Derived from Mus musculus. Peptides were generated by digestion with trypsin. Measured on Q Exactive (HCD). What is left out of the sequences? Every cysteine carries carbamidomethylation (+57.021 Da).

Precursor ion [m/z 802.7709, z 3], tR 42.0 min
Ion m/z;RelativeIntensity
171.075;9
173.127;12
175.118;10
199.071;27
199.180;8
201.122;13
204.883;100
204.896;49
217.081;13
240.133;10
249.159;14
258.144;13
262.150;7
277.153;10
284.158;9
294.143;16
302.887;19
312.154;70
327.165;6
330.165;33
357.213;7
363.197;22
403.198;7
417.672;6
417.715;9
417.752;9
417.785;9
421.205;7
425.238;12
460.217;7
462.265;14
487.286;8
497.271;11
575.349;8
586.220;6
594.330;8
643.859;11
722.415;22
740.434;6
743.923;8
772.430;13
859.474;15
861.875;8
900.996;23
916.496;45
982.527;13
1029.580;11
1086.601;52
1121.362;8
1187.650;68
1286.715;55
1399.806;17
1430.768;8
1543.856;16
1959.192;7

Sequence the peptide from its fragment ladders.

At charge 3+, a precursor m/z of 802.7709 gives a neutral mass of 2405.291 Da.

y-ion series, C-terminus onward, starting at 19.018 (water plus a proton):
y1 175.118: +156.100 = R
y2 262.150: +87.032 = S
y3 363.197: +101.047 = T
y4 462.265: +99.068 = V
y5 575.349: +113.084 = L/I
y6 722.415: +147.066 = F
y7 859.474: +137.059 = H
y8 916.496: +57.022 = G
y9 1029.580: +113.084 = L/I
y10 1086.601: +57.021 = G
y11 1187.650: +101.049 = T
y12 1286.715: +99.065 = V
y13 1399.806: +113.091 = L/I
y15 1543.856: +144.050 = tentatively G + S, order unknown
Delta mass, final y ion to intact peptide (MH+): 862.44 = residues not identified by this step

b series, read from the N-terminus, starting from a proton (1.007):
b2 217.081: +216.074 = tentatively D + T, or E + S, order unknown
b3 330.165: +113.084 = L/I

Between the cleavages of b 330.165 and y 1543.856, by the precursor mass: 533.28 = residues not identified by this step

Together the steps give {216.074}L{533.28}{144.050}LVTGLGHFLVTSR, with each open stretch written as its mass. Each L may be isoleucine.

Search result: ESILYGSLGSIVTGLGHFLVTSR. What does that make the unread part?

- ES: calculated 216.075, observed 216.074
- LYGSL: calculated 533.285, observed 533.28
- GS: calculated 144.053, observed 144.050
Total: 2405.295 Da calculated, 2405.291 Da from the precursor.

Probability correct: 0.99
Peaks accounted for:
  173.127 SI-CO internal
  175.118 y1+
  199.071 b2-H2O+
  201.122 SI internal
  217.081 b2+
  240.133 GSL-H2O internal
  249.159 LY-CO internal
  258.144 GSL internal
  262.150 y2+
  277.153 LY internal
  312.154 b3-H2O+
  330.165 b3+
  357.213 GSIV internal
  363.197 y3+
  421.205 LYGS internal
  425.238 b4-H2O+
  462.265 y4+
  575.349 y5+
  594.330 y11++
  643.859 y12++
  722.415 y6+
  743.923 y14++
  772.430 y15++
  859.474 y7+
  900.996 y18++
  916.496 y8+
  982.527 y19++
  1029.580 y9+
  1086.601 y10+
  1187.650 y11+
  1286.715 y12+
  1399.806 y13+
  1543.856 y15+